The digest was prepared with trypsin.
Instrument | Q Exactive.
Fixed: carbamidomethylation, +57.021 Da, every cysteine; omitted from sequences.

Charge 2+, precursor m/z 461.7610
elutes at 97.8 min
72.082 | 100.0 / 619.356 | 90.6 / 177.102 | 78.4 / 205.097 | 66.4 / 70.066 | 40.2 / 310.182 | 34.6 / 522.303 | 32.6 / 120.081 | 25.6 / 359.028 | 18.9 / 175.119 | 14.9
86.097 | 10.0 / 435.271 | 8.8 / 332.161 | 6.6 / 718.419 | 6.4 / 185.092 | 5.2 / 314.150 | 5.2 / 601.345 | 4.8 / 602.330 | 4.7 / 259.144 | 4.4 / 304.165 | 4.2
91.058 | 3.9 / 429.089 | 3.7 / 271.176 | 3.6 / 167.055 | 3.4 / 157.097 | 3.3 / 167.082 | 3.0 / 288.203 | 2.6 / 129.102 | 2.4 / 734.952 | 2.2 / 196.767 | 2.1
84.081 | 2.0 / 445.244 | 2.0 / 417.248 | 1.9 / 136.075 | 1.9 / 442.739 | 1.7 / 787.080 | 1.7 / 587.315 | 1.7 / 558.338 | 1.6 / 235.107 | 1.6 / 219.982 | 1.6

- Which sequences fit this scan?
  {"GFVPSFLR": "99%"}

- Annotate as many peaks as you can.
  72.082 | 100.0 V immonium / 619.356 | 90.6 y5 / 177.102 | 78.4 a2 / 205.097 | 66.4 b2 / 70.066 | 40.2 P immonium / 310.182 | 34.6 y5^2+ / 522.303 | 32.6 y4 / 120.081 | 25.6 F immonium / 359.028 | 18.9 n/a / 175.119 | 14.9 y1
86.097 | 10.0 L/I immonium / 435.271 | 8.8 y3 / 332.161 | 6.6 int(PSF) / 718.419 | 6.4 y6 / 185.092 | 5.2 int(PS) / 314.150 | 5.2 int(PSF-18) / 601.345 | 4.8 y5-18 / 602.330 | 4.7 y5-17 / 259.144 | 4.4 n/a / 304.165 | 4.2 b3
91.058 | 3.9 n/a / 429.089 | 3.7 n/a / 271.176 | 3.6 y2-17 / 167.055 | 3.4 n/a / 157.097 | 3.3 int(PS-28) / 167.082 | 3.0 int(PS-18) / 288.203 | 2.6 y2 / 129.102 | 2.4 n/a / 734.952 | 2.2 n/a / 196.767 | 2.1 n/a
84.081 | 2.0 n/a / 445.244 | 2.0 int(PSFL) / 417.248 | 1.9 n/a / 136.075 | 1.9 n/a / 442.739 | 1.7 n/a / 787.080 | 1.7 n/a / 587.315 | 1.7 n/a / 558.338 | 1.6 n/a / 235.107 | 1.6 int(SF) / 219.982 | 1.6 n/a

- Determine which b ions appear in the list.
  b2 and b3.

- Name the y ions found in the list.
  y1, y2, y3, y4, y5 and y6.

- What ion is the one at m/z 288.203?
  The ion y2 accounts for m/z 288.203: the last 2 residues (LR), charge 1+.